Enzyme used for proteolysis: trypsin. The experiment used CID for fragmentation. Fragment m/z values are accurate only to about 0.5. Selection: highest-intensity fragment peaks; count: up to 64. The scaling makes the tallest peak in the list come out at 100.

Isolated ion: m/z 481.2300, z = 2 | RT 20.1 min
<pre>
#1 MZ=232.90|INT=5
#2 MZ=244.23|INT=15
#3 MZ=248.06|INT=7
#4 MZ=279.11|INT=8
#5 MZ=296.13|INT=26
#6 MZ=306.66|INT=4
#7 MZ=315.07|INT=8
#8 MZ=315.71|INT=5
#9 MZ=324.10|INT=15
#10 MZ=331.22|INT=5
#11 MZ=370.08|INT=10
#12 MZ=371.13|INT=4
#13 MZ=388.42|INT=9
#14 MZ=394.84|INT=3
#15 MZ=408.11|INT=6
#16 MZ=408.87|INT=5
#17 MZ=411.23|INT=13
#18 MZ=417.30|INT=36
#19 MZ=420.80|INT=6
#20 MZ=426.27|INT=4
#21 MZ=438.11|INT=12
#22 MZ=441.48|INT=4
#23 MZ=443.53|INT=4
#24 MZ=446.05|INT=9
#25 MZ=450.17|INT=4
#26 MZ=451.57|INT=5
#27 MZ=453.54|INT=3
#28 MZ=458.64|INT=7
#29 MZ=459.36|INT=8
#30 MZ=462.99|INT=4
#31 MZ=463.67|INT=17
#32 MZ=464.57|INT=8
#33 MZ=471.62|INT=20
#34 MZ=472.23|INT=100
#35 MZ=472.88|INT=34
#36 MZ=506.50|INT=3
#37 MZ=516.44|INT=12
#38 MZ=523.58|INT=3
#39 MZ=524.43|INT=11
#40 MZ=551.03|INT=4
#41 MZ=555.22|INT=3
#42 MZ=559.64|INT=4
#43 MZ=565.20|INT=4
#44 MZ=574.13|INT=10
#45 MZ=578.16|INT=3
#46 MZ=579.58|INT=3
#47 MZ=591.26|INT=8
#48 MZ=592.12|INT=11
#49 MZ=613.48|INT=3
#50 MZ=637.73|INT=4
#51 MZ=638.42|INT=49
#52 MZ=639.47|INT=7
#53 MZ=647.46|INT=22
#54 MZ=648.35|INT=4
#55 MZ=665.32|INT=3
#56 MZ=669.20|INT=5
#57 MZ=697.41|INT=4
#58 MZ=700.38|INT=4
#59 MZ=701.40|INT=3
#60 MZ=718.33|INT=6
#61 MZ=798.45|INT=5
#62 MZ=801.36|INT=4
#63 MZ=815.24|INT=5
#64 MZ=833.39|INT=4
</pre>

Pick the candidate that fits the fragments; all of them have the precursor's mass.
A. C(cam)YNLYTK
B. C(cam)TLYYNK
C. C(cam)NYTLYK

A, peptide C(cam)YNLYTK. For the b and y ions, the match counts are 9 for A, 4 for B and 4 for C.

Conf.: 0.99
Assignments: 296.13 a2+; 324.10 b2+; 411.23 y3+; 438.11 b3+; 472.23 prec-H2O++; 524.43 y4+; 638.42 y5+; 639.47 y5+ isotope; 801.36 y6+